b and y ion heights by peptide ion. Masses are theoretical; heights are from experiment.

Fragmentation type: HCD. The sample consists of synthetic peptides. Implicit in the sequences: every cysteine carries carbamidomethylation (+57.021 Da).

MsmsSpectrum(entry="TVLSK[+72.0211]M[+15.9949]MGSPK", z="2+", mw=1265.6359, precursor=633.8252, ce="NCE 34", mz=np.array([147.113,201.123,244.166,314.207,401.239,519.260,936.453]), intensity=np.array([41,100,8,57,18,15,14]), ion=["y1","b2","y2","b3","b4","y5","b8"])

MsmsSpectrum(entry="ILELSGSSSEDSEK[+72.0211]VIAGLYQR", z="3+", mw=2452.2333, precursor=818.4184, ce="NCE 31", mz=np.array([175.119,227.175,233.624,290.166,303.178,318.677,354.195,356.218,466.241,469.302,556.334,560.330,579.325,613.356,636.346,668.367,700.388,707.383,767.860,787.420,817.394,820.468,874.452,919.536,937.965,994.507,1118.521,1119.652,1205.553,1248.695,1334.596,1335.727,1534.712,1579.796,1633.780,1666.828]), intensity=np.array([18,31,1,1,12,1,1,24,26,4,4,1,14,3,100,1,3,85,6,3,1,80,4,35,1,1,3,7,4,1,12,1,4,1,1,1]), ion=["y1","b2","y3²⁺","y4²⁺","y2","y5²⁺","y6²⁺","b3","y3","b4","b5","y9²⁺","y4","b6","y5","y11²⁺","b7","y6","b14²⁺","b8","b15²⁺","y7","b9","y8","b18²⁺","b19²⁺","b11","y9","b12","y10","b13","y11","b14","y13","b15","y14"])

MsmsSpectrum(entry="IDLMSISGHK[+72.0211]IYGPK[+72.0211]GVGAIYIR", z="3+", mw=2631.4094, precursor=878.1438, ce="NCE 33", mz=np.array([175.119,229.118,288.203,342.202,451.266,573.338,601.848,635.388,673.359,692.409,791.477,848.499,954.471,1048.615,1145.668,1154.587,1202.689,1267.672,1365.753,1430.735,1478.837,1487.756]), intensity=np.array([43,46,18,36,22,37,8,11,11,65,23,100,12,27,40,32,72,32,61,16,17,9]), ion=["y1","b2","y2","b3","y3","y10²⁺","y11²⁺","y5","b6","y6","y7","y8","b9","y9","y10","b10","y11","b11","y12","b12","y13","b13"])

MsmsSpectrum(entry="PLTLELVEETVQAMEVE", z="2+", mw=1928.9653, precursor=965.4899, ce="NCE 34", mz=np.array([148.060,211.144,247.129,312.192,425.276,554.318,667.403,766.471,895.513,1024.556,1125.604,1352.731]), intensity=np.array([47,27,57,37,22,80,100,69,36,39,32,5]), ion=["y1","b2","y2","b3","b4","b5","b6","b7","b8","b9","b10","b12"])

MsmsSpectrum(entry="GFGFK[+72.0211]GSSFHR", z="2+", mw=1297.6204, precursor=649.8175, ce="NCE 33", mz=np.array([175.119,205.097,262.119,312.178,409.187,445.728,459.246,519.262,546.278,547.773,609.303,621.307,633.310,666.325,690.332,890.448,1037.516,1094.538]), intensity=np.array([24,18,26,9,1,13,6,6,10,6,2,2,15,1,100,47,9,25]), ion=["y1","b2","b3","y2","b4","y7²⁺","y3","y8²⁺","y4","y9²⁺","b5","y10²⁺","y5","b6","y6","y7","y8","y9"])

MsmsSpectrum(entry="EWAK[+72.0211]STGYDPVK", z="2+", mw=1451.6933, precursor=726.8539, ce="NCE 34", mz=np.array([147.113,246.181,316.129,343.234,458.261,498.227,621.324,678.346,779.393,866.425,1066.542,1137.579]), intensity=np.array([45,11,14,82,19,6,8,32,24,100,31,46]), ion=["y1","y2","b2","y3","y4","b8²⁺","y5","y6","y7","y8","y9","y10"])

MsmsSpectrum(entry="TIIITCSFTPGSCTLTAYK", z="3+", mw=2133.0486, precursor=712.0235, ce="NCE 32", mz=np.array([147.113,215.139,298.176,310.176,328.223,381.213,441.307,482.261,542.355,549.268,599.792,696.393,702.385,789.417,856.423,936.486,943.455,1000.477,1037.534,1097.530,1191.608,1198.577,1345.646,1432.678,1693.756]), intensity=np.array([30,84,14,14,40,5,9,15,6,100,12,17,2,9,6,1,23,15,3,64,2,18,1,2,1]), ion=["y1","b2","y5²⁺","y2","b3","y3","b4","y4","b5","y10²⁺","y11²⁺","y6","b6","b7","y7","b8","y8","y9","b9","y10","b11","y11","y12","y13","y15"])

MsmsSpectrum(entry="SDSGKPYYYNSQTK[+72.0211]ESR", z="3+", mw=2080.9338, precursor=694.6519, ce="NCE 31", mz=np.array([175.119,203.066,262.151,290.098,296.158,346.682,347.120,368.169,391.194,410.712,449.701,454.228,475.215,531.232,572.267,588.254,591.310,631.770,692.357,735.331,746.323,755.844,804.370,820.416,868.418,896.929,898.394,907.448,940.445,997.958,1021.491,1061.457,1175.500,1184.554,1262.532,1347.618,1390.591,1491.639,1607.734]), intensity=np.array([20,57,38,6,10,12,3,2,24,4,1,6,12,3,7,5,38,4,100,26,1,1,13,35,1,5,41,59,8,2,32,20,2,11,1,3,1,1,4]), ion=["y1","b2","y2","b3","y4²⁺","y5²⁺","b4","b7²⁺","y3","y6²⁺","b8²⁺","y7²⁺","b5","b9²⁺","b6","b10²⁺","y4","b11²⁺","y5","b7","b13²⁺","y11²⁺","y12²⁺","y6","y13²⁺","y14²⁺","b8","y7","y15²⁺","y16²⁺","y8","b9","b10","y9","b11","y10","b12","b13","y12"])

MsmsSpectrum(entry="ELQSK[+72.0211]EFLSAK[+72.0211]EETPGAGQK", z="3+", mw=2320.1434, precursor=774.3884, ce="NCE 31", mz=np.array([147.113,202.119,243.134,275.171,332.193,371.193,458.225,460.251,524.271,557.304,558.780,637.815,658.341,658.352,694.357,787.383,787.394,934.452,1047.536,1116.553,1134.568,1205.605,1274.622,1387.706]), intensity=np.array([40,2,16,10,17,16,25,15,16,100,13,5,46,46,7,41,41,16,11,20,25,2,25,2]), ion=["y1","y4²⁺","b2","y2","y3","b3","b4","y5","b8²⁺","y6","y10²⁺","y12²⁺","b5","y7","y13²⁺","b6","y8","b7","b8","y10","b9","b10","y12","y13"])

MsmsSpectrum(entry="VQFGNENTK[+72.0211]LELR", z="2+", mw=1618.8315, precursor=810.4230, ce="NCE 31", mz=np.array([175.119,228.134,288.203,375.203,416.250,417.246,432.224,530.330,537.793,546.267,675.310,696.859,730.446,760.889,831.493,945.536,1074.579,1090.516,1188.622,1245.643,1332.643,1392.712]), intensity=np.array([29,100,33,8,1,21,1,25,1,1,2,7,17,1,18,25,16,1,9,40,1,72]), ion=["y1","b2","y2","b3","y6²⁺","y3","b4","y4","y8²⁺","b5","b6","y11²⁺","y5","y12²⁺","y6","y7","y8","b9","y9","y10","b11","y11"])

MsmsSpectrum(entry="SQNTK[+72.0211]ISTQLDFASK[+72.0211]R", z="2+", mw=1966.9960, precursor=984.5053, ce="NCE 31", mz=np.array([175.119,216.098,330.141,375.235,431.188,462.267,533.304,631.305,669.357,680.373,718.357,744.389,795.400,897.449,908.484,1036.542,1060.527,1137.590,1224.622,1288.638,1337.706,1537.822,1593.776,1638.870]), intensity=np.array([17,56,14,15,19,18,15,14,3,31,2,6,20,1,23,15,1,16,100,1,61,15,1,4]), ion=["y1","b2","b3","y2","b4","y3","y4","b5","y11²⁺","y5","b12²⁺","b6","y6","b15²⁺","y7","y8","b9","y9","y10","b11","y11","y12","b14","y13"])

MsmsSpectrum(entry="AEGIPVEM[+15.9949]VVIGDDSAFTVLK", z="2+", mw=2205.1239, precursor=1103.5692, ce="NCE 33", mz=np.array([147.113,201.087,258.108,260.197,359.265,371.193,460.313,468.245,567.314,607.381,678.419,765.451,843.392,880.477,918.477,995.504,1041.529,1052.526,1154.613,1165.610,1264.678,1363.747,1510.782,1639.825,1835.946]), intensity=np.array([13,45,100,21,7,11,24,3,5,9,10,18,6,18,9,15,3,99,3,76,59,23,9,11,13]), ion=["y1","b2","b3","y2","y3","b4","y4","b5","b6","y5","y6","y7","b8","y8","y17²⁺","y9","b10","y10","b11","y11","y12","y13","y14","y15","y17"])

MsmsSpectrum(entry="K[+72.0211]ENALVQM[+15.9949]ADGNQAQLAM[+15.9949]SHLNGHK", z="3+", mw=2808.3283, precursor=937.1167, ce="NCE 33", mz=np.array([147.113,284.172,330.166,341.193,444.209,455.236,470.227,515.246,568.320,628.330,705.379,727.398,792.411,868.910,939.447,977.947,1010.484,1041.976,1091.510,1123.568,1251.626,1621.786]), intensity=np.array([47,16,64,22,88,35,12,100,26,44,15,16,36,12,22,15,60,22,19,36,25,14]), ion=["y1","y2","b2","y3","b3","y4","y8²⁺","b4","y5","b5","y6","b6","y7","y16²⁺","y8","y18²⁺","y9","y19²⁺","y20²⁺","y10","y11","y15"])